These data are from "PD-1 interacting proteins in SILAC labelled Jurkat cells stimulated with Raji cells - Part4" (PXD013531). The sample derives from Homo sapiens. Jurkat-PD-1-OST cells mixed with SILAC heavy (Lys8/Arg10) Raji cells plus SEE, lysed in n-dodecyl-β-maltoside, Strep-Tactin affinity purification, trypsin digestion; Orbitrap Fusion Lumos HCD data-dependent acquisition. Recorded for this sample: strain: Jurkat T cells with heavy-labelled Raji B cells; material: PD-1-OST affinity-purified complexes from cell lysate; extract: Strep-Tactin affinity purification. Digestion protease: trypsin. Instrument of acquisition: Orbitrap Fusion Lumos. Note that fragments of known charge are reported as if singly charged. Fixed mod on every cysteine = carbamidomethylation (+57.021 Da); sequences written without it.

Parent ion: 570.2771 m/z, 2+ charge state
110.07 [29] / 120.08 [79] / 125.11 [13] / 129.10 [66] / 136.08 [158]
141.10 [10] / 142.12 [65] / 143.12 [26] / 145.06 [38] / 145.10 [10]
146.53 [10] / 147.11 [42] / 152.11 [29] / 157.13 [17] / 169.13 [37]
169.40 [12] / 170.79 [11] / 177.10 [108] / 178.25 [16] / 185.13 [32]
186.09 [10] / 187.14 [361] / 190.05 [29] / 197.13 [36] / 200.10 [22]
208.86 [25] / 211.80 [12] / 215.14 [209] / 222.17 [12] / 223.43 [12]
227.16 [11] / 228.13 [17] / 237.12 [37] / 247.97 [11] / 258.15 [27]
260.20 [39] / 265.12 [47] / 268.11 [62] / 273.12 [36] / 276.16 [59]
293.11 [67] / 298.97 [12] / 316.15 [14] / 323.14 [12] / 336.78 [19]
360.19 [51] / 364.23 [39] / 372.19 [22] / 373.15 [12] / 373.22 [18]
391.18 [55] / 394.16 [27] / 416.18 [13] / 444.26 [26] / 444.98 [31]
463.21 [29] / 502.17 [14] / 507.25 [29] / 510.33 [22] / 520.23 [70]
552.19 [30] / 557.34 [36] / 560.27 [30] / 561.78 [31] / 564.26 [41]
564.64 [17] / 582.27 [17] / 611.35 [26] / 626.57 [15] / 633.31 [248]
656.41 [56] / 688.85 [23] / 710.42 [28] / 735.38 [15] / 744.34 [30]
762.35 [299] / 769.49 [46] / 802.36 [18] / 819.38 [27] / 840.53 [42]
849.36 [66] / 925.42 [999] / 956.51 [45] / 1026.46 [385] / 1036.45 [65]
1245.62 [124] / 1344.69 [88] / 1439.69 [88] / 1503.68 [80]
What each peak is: y1-H2O (129.10), Imm-Y (136.08), y1 (147.11), a2 (187.14), b2-H2O (197.13), b2 (215.14), internal-TY-CO (237.12), y2-H2O (258.15), internal-TY (265.12), y2 (276.16), internal-YE (293.11), b3-H2O (360.19), y3 (391.18), internal-TYE (394.16), y7++ (463.21), b4 (507.25), y4 (520.23), y5 (633.31), y6-H2O (744.34), y6 (762.35), y7 (925.42), y8 (1026.46)
Shortlist:
#1 LTYEIEDEK	near certain
Modifications: none; Error: +0.2 ppm; Intensity explained: 61%; Bond coverage: 8 of 8; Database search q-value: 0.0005; Species: Homo sapiens; Order not shown by the fragments: none